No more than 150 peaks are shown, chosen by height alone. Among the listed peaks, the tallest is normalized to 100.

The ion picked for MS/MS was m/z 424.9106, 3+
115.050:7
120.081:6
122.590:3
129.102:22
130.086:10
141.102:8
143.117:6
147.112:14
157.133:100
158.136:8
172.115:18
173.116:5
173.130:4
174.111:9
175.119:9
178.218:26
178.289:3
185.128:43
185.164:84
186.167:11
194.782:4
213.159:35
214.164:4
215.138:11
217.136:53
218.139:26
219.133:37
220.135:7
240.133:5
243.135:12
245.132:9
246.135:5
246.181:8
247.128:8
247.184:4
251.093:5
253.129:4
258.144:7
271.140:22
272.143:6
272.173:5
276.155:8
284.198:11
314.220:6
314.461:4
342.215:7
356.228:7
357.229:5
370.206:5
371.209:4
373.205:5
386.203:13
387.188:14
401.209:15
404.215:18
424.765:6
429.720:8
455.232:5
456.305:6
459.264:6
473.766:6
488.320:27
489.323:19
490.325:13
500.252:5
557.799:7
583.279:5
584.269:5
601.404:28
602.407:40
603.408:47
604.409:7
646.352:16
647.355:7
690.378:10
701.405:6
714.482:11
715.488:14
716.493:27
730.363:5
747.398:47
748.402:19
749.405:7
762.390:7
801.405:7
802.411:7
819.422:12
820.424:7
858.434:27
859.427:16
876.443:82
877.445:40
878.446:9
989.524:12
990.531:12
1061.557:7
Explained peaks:
147.112 y1
276.155 y2
404.215 y3
646.352 y4
747.398 y5
876.443 y6
989.524 y7
213.159 b2
284.198 b3
129.102 y1-H2O
130.086 y1-NH3
258.144 y2-H2O
386.203 y3-H2O
387.188 y3-NH3
858.434 y6-H2O
429.720 y6-H2O²⁺
185.164 a2
186.167 a2 M+1
214.164 b2 M+1
647.355 y4 M+1
748.402 y5 M+1
749.405 y5 M+2
877.445 y6 M+1
878.446 y6 M+2
990.531 y7 M+1
Sequence: VLAIETK[GG]QEK 0.99
Modifications: a diglycine remnant of ubiquitin on K7
Elemental formula: C55H97N15O19
Monoisotopic mass: 1271.7085 Da
Bonds covered: 8 of 9
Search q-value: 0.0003
Source protein: Gamma-tubulin complex component 2 (TUBGCP2, Q9BSJ2)
Protein's organism: Homo sapiens
Precursor neutral mass: 1271.710 Da
Order taken from the database: V1-L2

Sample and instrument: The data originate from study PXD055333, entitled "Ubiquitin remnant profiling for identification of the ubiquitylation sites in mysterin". organism=Homo sapiens. Sample conditions: strain: HEK293T; material: cells; genotype: mysterin RING finger mutant (H4014N) overexpression; extract: K-ε-GG ubiquitin remnant peptide enrichment. Proteolysis was carried out with trypsin. These are HCD spectra acquired on Orbitrap Fusion Lumos.